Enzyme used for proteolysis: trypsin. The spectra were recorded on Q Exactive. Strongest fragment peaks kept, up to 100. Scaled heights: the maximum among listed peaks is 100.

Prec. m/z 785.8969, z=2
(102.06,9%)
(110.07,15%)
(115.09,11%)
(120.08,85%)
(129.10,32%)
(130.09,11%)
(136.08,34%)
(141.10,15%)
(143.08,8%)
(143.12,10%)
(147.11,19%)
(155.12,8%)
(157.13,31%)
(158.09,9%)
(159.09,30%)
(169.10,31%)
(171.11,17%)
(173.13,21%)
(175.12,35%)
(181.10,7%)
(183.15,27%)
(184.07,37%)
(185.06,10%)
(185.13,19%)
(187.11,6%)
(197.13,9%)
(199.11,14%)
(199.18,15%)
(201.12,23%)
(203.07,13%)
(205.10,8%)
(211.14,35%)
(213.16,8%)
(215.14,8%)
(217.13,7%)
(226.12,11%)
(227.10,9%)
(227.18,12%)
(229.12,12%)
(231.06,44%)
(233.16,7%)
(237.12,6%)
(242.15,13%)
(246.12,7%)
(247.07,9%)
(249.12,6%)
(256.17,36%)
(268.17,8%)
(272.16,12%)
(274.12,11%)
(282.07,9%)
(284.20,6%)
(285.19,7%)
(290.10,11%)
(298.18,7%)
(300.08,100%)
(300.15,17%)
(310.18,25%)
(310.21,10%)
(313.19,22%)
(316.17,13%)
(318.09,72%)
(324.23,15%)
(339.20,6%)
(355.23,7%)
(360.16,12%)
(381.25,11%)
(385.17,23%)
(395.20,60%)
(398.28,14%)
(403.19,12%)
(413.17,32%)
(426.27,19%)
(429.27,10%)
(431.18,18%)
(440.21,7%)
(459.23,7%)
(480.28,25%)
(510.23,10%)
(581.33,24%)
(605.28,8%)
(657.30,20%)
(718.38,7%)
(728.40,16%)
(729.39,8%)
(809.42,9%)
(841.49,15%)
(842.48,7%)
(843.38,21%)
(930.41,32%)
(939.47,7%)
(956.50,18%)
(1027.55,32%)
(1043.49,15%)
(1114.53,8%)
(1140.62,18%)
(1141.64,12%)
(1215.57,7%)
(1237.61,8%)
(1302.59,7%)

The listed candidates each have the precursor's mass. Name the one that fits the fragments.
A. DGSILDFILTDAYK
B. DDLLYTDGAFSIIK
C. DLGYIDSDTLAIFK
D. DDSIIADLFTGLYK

D, which is DDSIIADLFTGLYK.

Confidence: 0.90
Fragment ions:
ion	m/z
F immonium	120.08
y1-H2O	129.10
y1-NH3	130.09
Y immonium	136.08
y1	147.11
a2	203.07
b2	231.06
TGL internal	272.16
a3	290.10
b3-H2O	300.08
IAD internal	300.15
y2	310.18
b3	318.09
b4-H2O	413.17
b4	431.18
y4	480.28
y5	581.33
y6	728.40
y7	841.49
y8-NH3	939.47
y8	956.50
y9	1027.55
y10	1140.62